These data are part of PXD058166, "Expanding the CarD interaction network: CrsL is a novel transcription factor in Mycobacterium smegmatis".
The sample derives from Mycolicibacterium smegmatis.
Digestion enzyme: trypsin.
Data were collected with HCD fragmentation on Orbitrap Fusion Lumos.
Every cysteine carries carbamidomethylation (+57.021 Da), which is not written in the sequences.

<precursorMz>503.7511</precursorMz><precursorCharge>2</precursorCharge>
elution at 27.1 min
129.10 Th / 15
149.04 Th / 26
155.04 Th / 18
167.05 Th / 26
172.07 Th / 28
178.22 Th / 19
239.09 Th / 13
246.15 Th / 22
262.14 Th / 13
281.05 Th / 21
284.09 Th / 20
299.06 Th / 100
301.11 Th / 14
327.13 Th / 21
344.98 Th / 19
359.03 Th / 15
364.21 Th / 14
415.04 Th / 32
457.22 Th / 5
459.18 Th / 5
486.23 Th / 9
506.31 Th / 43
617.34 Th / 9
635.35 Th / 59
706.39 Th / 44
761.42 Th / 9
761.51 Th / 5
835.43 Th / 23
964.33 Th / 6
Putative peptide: GNEAEFLAR
Estimated confidence: 99%
Not ruled out: none found
Modifications: none | Theoretical neutral mass: 1005.4880 Da | Bond coverage: 5 of 8 | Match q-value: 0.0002 | From protein: Lumazine-binding protein (MSMEG_0767, A0QQI5) | Protein positions: 87-95 | Organism: Mycolicibacterium smegmatis | Residues the ladder does not order: G1-N2, F6-L7, A8-R9
Annotated peaks: b2-NH3 = 155.04, b2 = 172.07, y2 = 246.15, b3-NH3 = 284.09, b3 = 301.11, y4 = 506.31, y5-H2O = 617.34, y5 = 635.35, y6 = 706.39, y7 = 835.43